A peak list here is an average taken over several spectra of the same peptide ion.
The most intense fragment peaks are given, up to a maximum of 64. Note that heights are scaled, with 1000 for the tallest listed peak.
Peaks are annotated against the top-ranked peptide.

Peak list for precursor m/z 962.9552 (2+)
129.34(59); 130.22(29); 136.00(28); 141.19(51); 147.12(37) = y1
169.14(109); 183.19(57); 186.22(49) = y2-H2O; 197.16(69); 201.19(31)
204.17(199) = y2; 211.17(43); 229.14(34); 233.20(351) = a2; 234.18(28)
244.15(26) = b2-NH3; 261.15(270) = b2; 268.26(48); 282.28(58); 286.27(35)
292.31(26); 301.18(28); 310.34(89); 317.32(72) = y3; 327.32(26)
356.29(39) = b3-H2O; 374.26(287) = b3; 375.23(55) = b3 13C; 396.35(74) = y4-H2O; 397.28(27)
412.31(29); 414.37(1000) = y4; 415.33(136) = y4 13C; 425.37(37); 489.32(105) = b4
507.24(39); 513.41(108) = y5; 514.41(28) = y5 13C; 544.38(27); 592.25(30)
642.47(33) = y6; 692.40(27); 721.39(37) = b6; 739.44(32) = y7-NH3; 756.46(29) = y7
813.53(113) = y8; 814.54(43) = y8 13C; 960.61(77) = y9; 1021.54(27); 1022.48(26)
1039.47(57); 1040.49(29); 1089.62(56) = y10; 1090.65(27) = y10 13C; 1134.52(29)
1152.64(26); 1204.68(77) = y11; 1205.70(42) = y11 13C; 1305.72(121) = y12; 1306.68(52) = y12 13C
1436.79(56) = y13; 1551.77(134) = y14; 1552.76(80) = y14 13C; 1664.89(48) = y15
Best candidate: M[+15.9949]LIDMTDEFGNEVPLGK
Reliability: very strong
Next best: none in contention
Modifications: oxidation on M1 | Intensity explained: 76% | Bonds covered: 15 of 16 | Stretches of unproven order: M1-L2

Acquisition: The sample was taken from Zea mays. Precursors were fragmented using HCD. Fragment m/z values are accurate only to about 0.5.